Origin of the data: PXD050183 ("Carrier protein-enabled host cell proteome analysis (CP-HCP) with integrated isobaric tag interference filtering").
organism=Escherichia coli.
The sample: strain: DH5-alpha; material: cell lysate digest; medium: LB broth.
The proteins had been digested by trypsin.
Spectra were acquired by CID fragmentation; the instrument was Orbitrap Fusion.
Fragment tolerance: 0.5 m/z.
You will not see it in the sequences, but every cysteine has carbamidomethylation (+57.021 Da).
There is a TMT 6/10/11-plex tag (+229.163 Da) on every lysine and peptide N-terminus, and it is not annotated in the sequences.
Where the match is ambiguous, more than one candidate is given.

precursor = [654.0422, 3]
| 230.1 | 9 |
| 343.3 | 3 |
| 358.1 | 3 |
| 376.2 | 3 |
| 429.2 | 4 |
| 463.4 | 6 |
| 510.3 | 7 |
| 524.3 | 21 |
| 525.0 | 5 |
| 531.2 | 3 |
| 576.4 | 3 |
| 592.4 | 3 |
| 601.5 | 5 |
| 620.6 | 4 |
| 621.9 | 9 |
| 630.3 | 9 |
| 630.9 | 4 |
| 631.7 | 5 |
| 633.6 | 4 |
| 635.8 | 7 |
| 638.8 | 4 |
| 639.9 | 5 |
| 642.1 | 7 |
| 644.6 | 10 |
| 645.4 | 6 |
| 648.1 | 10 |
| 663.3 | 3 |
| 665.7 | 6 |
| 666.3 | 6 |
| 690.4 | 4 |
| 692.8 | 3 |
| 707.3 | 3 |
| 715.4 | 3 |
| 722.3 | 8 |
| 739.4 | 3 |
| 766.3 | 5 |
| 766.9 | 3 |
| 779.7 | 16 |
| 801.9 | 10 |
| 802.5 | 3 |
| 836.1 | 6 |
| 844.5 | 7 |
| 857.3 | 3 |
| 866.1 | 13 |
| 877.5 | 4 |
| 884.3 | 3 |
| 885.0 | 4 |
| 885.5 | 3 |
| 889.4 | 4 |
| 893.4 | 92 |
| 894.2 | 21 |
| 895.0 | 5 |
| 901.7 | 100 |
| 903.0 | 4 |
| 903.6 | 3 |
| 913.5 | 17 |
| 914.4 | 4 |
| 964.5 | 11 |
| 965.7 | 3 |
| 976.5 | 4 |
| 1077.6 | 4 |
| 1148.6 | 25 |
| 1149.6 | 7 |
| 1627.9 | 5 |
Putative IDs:
1) QAFNKPGELNIDR, probability 99%
PTMs: only the fixed ones; Calculated mass: 1959.0944 Da; Error: +5.3 ppm; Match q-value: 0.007; Protein match: DNA topoisomerase 1 (topA, P06612); Residues: 149-161
Ions assigned:
| 230.1 | 9 | (?)
| 343.3 | 3 | (?)
| 358.1 | 3 | (b1+)
| 376.2 | 3 | (?)
| 429.2 | 4 | (b2+)
| 463.4 | 6 | (?)
| 510.3 | 7 | (?)
| 524.3 | 21 | (b5++)
| 525.0 | 5 | (?)
| 531.2 | 3 | (?)
| 576.4 | 3 | (b3+)
| 592.4 | 3 | (?)
| 601.5 | 5 | (b7++)
| 620.6 | 4 | (?)
| 621.9 | 9 | (?)
| 630.3 | 9 | (y5+)
| 630.9 | 4 | (?)
| 631.7 | 5 | (?)
| 633.6 | 4 | (?)
| 635.8 | 7 | (?)
| 638.8 | 4 | (?)
| 639.9 | 5 | (?)
| 642.1 | 7 | (?)
| 644.6 | 10 | (?)
| 645.4 | 6 | (?)
| 648.1 | 10 | (precursor-H2O+++)
| 663.3 | 3 | (?)
| 665.7 | 6 | (?)
| 666.3 | 6 | (?)
| 690.4 | 4 | (b4+)
| 692.8 | 3 | (?)
| 707.3 | 3 | (?)
| 715.4 | 3 | (?)
| 722.3 | 8 | (?)
| 739.4 | 3 | (?)
| 766.3 | 5 | (y11++)
| 766.9 | 3 | (?)
| 779.7 | 16 | (b10++)
| 801.9 | 10 | (y12++)
| 802.5 | 3 | (?)
| 836.1 | 6 | (b11++)
| 844.5 | 7 | (?)
| 857.3 | 3 | (?)
| 866.1 | 13 | (?)
| 877.5 | 4 | (?)
| 884.3 | 3 | (?)
| 885.0 | 4 | (?)
| 885.5 | 3 | (?)
| 889.4 | 4 | (?)
| 893.4 | 92 | (b12++)
| 894.2 | 21 | (?)
| 895.0 | 5 | (?)
| 901.7 | 100 | (?)
| 903.0 | 4 | (?)
| 903.6 | 3 | (?)
| 913.5 | 17 | (y8+)
| 914.4 | 4 | (y8+ 13C)
| 964.5 | 11 | (?)
| 965.7 | 3 | (?)
| 976.5 | 4 | (?)
| 1077.6 | 4 | (?)
| 1148.6 | 25 | (?)
| 1149.6 | 7 | (?)
| 1627.9 | 5 | (?)